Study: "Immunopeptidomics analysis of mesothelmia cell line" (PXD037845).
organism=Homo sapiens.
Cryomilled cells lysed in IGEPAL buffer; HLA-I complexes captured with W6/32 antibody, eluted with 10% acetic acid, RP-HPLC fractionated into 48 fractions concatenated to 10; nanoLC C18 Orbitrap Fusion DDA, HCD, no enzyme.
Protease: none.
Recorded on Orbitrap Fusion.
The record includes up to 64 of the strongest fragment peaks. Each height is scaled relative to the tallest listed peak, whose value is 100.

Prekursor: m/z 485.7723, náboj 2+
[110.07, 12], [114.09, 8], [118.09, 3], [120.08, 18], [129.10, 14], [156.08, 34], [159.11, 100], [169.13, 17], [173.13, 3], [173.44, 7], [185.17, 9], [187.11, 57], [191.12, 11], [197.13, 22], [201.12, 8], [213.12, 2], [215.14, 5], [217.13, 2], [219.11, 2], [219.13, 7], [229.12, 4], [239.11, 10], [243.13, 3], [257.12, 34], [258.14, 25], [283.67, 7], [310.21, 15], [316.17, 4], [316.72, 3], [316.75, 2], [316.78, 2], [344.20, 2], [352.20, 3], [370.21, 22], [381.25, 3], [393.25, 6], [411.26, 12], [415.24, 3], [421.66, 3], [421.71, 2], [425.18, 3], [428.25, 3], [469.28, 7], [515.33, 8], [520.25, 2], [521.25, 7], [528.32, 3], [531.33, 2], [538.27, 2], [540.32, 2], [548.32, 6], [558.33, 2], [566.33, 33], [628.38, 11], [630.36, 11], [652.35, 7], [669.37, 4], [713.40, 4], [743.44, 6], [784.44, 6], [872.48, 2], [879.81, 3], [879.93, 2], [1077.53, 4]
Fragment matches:
mz,ion
156.08,y1
257.12,y2
370.21,y3
469.28,y4
566.33,y5
283.67,y5²⁺
713.40,y6
784.44,y7
187.11,b2
258.14,b3
239.11,y2-H2O
352.20,y3-H2O
548.32,y5-H2O
159.11,a2
169.13,int PV-CO
191.12,int AF-CO
197.13,int PV
215.14,int LT
219.11,int AF
310.21,int PVL
316.17,int AFP
344.20,int FPV
411.26,int PVLT
415.24,int VAFP
110.07,Imm-H
120.08,Imm-F
Putative IDs:
* SVAFPVLTH [0.99]
Mods: none; Theoretical neutral mass: 969.5284 Da; Precursor mass error: +1.7 ppm; Cleavages seen: 7 of 8; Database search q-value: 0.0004; From protein: GTPase-activating protein and VPS9 domain-containing protein 1 (GAPVD1, Q14C86); Protein positions: 1133-1141; Measured neutral mass: 969.530 Da; Order not shown by the fragments: S1-V2